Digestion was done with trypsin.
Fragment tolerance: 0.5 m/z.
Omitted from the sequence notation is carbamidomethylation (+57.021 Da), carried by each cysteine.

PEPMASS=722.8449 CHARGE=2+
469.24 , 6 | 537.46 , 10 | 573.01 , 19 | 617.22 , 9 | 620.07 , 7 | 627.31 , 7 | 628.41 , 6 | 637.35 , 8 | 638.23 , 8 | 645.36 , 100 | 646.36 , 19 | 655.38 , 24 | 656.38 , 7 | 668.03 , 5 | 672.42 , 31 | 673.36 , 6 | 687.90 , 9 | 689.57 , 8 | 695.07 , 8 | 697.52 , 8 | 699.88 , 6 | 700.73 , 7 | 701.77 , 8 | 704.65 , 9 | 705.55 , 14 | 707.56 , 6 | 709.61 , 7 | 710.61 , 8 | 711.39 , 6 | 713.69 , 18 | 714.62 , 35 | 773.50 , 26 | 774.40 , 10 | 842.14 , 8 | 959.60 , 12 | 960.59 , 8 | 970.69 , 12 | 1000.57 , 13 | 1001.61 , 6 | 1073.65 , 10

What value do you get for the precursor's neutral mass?
The neutral mass is 1443.675 Da, from (m/z − 1.00728) × 2.

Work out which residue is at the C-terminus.
It is arginine (R).

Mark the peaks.
469.24  b5-NH3
537.46  y9^2
573.01  y10^2
627.31  y6-H2O
637.35  y11^2
645.36  y6
646.36  y6+i
655.38  b6-NH3
656.38  b6-NH3+i
672.42  b6
673.36  b6+i
773.50  y7
774.40  y7+i
959.60  y8
960.59  y8+i
1073.65  y9

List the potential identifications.
#1 GNEANWKPTSNAR	99%

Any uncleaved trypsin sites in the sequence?
Zero.